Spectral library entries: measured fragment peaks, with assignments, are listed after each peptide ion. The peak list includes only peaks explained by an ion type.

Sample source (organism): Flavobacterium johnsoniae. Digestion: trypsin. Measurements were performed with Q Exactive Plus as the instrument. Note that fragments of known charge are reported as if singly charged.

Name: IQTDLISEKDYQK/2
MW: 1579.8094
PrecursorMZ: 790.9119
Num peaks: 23
129.1020 12 y1-H2O
130.0854 7 y1-NH3
147.1126 12 y1
225.1228 12 b2-NH3
242.1496 39 b2
257.1604 16 y2-H2O
330.1662 11 int(TDL)
438.2335 7 y3
443.2502 9 int(TDLI)
458.2242 11 b4
553.2653 10 y4
571.3067 11 b5
670.3349 13 y11++
681.3571 9 y5
734.3628 9 y12++
810.3992 9 y6
897.4272 67 y7
1010.5130 40 y8
1123.6010 21 y9
1238.6224 11 y10
1339.6663 65 y11
1449.7180 13 y12-H2O
1580.8160 100 p
ID confidence: firm, 99%

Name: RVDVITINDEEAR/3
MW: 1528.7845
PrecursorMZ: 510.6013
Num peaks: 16
112.0872 15 immonium R-NH3
120.0809 76 b2-NH3++
175.1191 52 y1
177.1016 24 b3-H2O++
246.1566 24 y2
371.2052 29 b3
375.2002 12 y3
470.2718 67 b4
504.2476 15 y4
583.3543 27 b5
619.2682 42 y5
666.3856 41 b6-H2O
684.4017 79 b6
716.2789 11 y6-NH3
733.3038 100 y6
846.3936 16 y7
ID confidence: firm, 99%

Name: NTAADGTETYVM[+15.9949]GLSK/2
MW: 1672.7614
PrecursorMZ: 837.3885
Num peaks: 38
129.1019 11 y1-H2O
136.0751 10 immonium Y
143.0812 15 int(AA)
147.1124 9 y1
173.0920 8 int(TA)
188.1021 28 a2
198.0869 12 b2-H2O
199.0709 6 b2-NH3
216.0974 100 b2
234.1446 11 y2
259.1398 7 a3
269.1241 16 b3-H2O
287.1339 40 b3
340.1582 3 b4-H2O
341.1436 7 b4-NH3
358.1713 15 b4
404.2495 19 y4
456.1709 8 b5-NH3
473.1958 7 b5
487.2884 7 y5-CH4SO
551.2861 19 y5
586.3582 8 y6-CH4SO
650.3541 16 y6
813.4164 10 y7
828.3771 5 p-H2O++
850.4675 7 y8-CH4SO
914.4641 19 y8
979.5125 8 y9-CH4SO
1043.5100 19 y9
1137.5807 13 y11-CH4SO
1144.5504 7 y10
1201.5781 35 y11
1252.5969 20 y12-CH4SO
1316.6013 50 y12
1323.6410 31 y13-CH4SO
1387.6465 30 y13
1394.6831 13 y14-CH4SO
1458.6617 8 y14
ID confidence: firm, 99%

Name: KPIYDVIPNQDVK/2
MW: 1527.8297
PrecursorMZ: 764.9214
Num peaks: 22
129.1019 27 y1-H2O
130.0865 9 y1-NH3
136.0756 19 immonium Y
147.1117 20 y1
246.1805 12 y2
321.2277 10 b3-H2O
339.2369 9 b3
455.1862 13 int(PNQD)
489.2334 4 int(PIYD)
588.3016 6 int(PIYDV)
700.3623 81 y6
716.3906 12 b6
813.4417 13 y7
829.4762 53 b7
912.5063 6 y8
1027.5289 13 y9
1172.5701 4 y10-H2O
1190.5901 24 y10
1283.6454 6 b11
1382.7139 7 b12
1400.7155 6 y12
1528.8315 100 p
ID confidence: firm, 99%